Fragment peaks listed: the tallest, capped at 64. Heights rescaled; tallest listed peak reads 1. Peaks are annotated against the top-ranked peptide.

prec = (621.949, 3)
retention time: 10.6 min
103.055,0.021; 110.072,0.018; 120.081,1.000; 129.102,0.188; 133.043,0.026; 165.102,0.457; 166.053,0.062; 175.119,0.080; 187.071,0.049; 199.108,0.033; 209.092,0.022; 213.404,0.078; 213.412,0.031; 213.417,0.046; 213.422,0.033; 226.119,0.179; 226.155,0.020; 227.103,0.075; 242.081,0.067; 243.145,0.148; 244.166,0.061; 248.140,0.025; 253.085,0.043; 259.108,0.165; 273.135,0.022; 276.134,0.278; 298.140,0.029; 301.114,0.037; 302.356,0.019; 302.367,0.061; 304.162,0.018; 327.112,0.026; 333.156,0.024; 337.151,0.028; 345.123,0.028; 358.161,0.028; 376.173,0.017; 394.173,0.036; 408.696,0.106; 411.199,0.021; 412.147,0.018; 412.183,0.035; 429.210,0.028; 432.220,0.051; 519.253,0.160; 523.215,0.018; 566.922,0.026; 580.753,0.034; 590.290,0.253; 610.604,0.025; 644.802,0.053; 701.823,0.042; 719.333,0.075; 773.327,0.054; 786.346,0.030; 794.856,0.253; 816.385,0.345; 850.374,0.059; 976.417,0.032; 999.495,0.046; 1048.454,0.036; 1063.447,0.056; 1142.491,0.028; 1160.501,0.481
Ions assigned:
- 175.119: y1 +R
- 304.162: y2 +E
- 432.220: y4 +GA
- 519.253: y5 +S
- 590.290: y6 +A
- 719.333: y7 +E
- 816.385: y8 +P
- 408.696: y8^2+
- 976.417: y9 +C(cam)
- 1063.447: y10 +S
- 1160.501: y11 +P
- 580.753: y11^2+
- 644.802: y12^2+ +K
- 701.823: y13^2+ +N
- 794.856: y15^2+ +GE
- 276.134: b2 +FQ
- 333.156: b3 +G
- 1048.454: b9
- 1142.491: y11-H2O
- 786.346: y15-NH3^2+
- 850.374: y16-NH3^2+
- 259.108: b2-NH3
- 248.140: a2
- 187.071: GE internal
- 199.108: PE-CO internal
- 209.092: PE-H2O internal
- 226.155: KP internal
- 227.103: PE internal
- 243.145: NK internal
- 298.140: PEA internal
- 301.114: GEN internal
- 327.112: PSC(cam)-H2O internal
- 345.123: PSC(cam) internal
- 429.210: GENK internal
- 120.081: Imm-F
- 133.043: Imm-C(cam)
Proposed sequence: FQGENKPSC(cam)PEASGAER
Probability correct: 99%
Alternatives: none close
Modifications: carbamidomethylation on C9 | Cleavages seen: 14 of 16 | Organism: Legionella pneumophila

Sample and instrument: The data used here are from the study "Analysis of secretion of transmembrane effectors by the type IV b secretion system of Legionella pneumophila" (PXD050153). The sample is from Legionella pneumophila. Sucrose gradient membrane fractionation into 12 fractions, optional 8 M urea extraction, SDS-PAGE, in-gel trypsin/chymotrypsin digestion; Easy-nLC 1200 reversed phase 57 or 87 min gradient, Q Exactive HF data-dependent HCD. The peptides result from digestion with trypsin. Peptide fragmentation: HCD.